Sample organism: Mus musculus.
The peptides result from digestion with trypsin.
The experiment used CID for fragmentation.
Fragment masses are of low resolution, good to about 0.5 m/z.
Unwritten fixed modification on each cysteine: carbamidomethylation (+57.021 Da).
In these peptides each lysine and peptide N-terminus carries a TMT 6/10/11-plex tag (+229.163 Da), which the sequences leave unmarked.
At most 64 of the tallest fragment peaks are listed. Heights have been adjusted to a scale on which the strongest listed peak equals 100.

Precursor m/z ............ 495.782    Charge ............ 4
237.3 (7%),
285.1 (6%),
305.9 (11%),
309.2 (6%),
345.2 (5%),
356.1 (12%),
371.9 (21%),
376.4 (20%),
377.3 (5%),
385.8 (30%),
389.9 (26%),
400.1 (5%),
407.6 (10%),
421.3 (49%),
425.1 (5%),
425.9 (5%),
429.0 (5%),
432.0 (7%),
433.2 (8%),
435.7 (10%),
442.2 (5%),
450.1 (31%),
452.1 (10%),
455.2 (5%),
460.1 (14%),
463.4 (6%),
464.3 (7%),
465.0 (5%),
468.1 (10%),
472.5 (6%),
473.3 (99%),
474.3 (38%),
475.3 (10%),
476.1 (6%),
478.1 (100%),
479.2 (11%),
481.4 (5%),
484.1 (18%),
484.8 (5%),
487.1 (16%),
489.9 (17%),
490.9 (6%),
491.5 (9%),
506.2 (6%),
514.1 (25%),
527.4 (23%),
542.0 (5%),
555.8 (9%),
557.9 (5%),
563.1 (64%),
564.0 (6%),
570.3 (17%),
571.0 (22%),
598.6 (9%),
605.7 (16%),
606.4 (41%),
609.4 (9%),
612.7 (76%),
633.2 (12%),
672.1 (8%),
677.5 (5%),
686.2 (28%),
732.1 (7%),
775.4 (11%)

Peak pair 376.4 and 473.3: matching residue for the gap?
Gap 96.9: proline (P), residue mass 97.1.

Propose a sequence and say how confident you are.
{"DSGGSHALVAVFHPK": "secure"}

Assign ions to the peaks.
305.9 -> y3^2+ | 345.2 -> b1 | 376.4 -> y1 | 377.3 -> y1 13C | 385.8 -> b6^2+ | 421.3 -> b7^2+ | 450.1 -> y10^3+ | 473.3 -> y2 | 474.3 -> y2 13C | 478.1 -> b8^2+ | 491.5 -> prec-18^4+ | 514.1 -> y7^2+ | 527.4 -> b9^2+ | 563.1 -> b10^2+ | 570.3 -> y8^2+ | 612.7 -> b11^2+ | 633.2 -> b5 | 686.2 -> b12^2+ | 775.4 -> y13^2+

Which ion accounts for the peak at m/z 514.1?
m/z 514.1 = y7^2+; the last 7 residues (VAVFHPK), charge 2+.

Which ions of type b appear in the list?
b1, b5, b6, b7, b8, b9, b10, b11 and b12.

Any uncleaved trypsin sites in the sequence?
No site was missed.